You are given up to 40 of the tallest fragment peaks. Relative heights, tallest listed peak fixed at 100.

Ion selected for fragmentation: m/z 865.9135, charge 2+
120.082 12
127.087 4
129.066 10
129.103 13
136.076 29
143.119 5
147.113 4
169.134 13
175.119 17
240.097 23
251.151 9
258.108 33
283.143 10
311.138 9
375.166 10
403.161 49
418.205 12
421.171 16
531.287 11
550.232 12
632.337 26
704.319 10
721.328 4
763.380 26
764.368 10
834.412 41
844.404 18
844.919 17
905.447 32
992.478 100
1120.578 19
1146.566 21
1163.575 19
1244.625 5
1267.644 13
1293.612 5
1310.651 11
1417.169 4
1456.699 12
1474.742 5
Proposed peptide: EQYFK[Carbamyl]SAAMTLNER (prob. 99%)
Modified residues: carbamylation on K5
Calculated monoisotopic mass: 1729.8094 Da
Error: +1.8 ppm
From protein: Bcl-2-associated transcription factor 1 (BCLAF1, Q9NYF8)
Location: 618-631
Neutral mass: 1729.812 Da
Residues whose order the peaks leave open: E1-Q2, N12-E13
What each peak is:
ion	m/z
imm. F	120.082
imm. Y	136.076
y1	175.119
b2-H2O	240.097
b2	258.108
internal YF-CO	283.143
internal YF	311.138
b3-H2O	403.161
y3	418.205
b3	421.171
y4	531.287
b4-H2O	550.232
y5	632.337
b5-H2O	721.328
y6	763.380
y7	834.412
y8	905.447
y9	992.478
y10-NH3	1146.566
y10	1163.575
y11-NH3	1293.612
y11	1310.651
y12-NH3	1456.699

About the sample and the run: Species sampled: Homo sapiens. Recorded for this sample: strain: LoVo. The protease here was trypsin. Acquired with HCD fragmentation.